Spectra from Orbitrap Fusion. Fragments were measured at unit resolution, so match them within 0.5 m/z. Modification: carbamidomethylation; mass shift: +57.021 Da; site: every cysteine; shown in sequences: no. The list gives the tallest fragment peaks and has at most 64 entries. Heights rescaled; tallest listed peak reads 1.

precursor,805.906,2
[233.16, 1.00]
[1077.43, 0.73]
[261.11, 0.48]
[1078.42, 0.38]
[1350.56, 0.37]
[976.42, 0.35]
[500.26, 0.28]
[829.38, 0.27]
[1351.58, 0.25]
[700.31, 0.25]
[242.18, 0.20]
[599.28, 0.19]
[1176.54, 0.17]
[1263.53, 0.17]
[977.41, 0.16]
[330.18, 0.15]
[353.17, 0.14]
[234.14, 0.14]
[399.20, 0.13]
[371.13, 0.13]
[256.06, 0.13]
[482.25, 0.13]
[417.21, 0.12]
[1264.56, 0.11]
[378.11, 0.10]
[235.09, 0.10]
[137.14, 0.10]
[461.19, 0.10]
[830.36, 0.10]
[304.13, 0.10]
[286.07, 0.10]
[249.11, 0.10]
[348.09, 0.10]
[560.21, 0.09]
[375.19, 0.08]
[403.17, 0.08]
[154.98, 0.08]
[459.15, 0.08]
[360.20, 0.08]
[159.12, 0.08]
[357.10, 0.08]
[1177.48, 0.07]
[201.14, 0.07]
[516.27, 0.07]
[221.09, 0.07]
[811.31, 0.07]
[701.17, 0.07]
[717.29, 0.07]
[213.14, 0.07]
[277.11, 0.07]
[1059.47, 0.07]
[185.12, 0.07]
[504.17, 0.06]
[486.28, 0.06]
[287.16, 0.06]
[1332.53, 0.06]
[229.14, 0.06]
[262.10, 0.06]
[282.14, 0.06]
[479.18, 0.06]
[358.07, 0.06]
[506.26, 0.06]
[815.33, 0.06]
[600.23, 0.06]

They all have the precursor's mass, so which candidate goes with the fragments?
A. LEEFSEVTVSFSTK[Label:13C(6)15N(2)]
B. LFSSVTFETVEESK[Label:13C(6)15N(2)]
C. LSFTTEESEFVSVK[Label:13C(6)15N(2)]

Answer: B
Count of matched b and y ions: 2 for A, 14 for B and 4 for C.

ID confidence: 99%
What each peak is: 154.98 (y1) | 242.18 (y2) | 371.13 (y3) | 500.26 (y4) | 599.28 (y5) | 700.31 (y6) | 829.38 (y7) | 976.42 (y8) | 1077.43 (y9) | 1176.54 (y10) | 1263.53 (y11) | 1350.56 (y12) | 261.11 (b2) | 348.09 (b3) | 137.14 (y1-H2O) | 353.17 (y3-H2O) | 482.25 (y4-H2O) | 811.31 (y7-H2O) | 1059.47 (y9-H2O) | 1332.53 (y12-H2O) | 330.18 (b3-H2O) | 417.21 (b4-H2O) | 516.27 (b5-H2O) | 233.16 (a2) | 506.26 (a5) | 600.23 (y5 iso1) | 701.17 (y6 iso1) | 830.36 (y7 iso1) | 977.41 (y8 iso1) | 1078.42 (y9 iso1) | 1177.48 (y10 iso1) | 1264.56 (y11 iso1)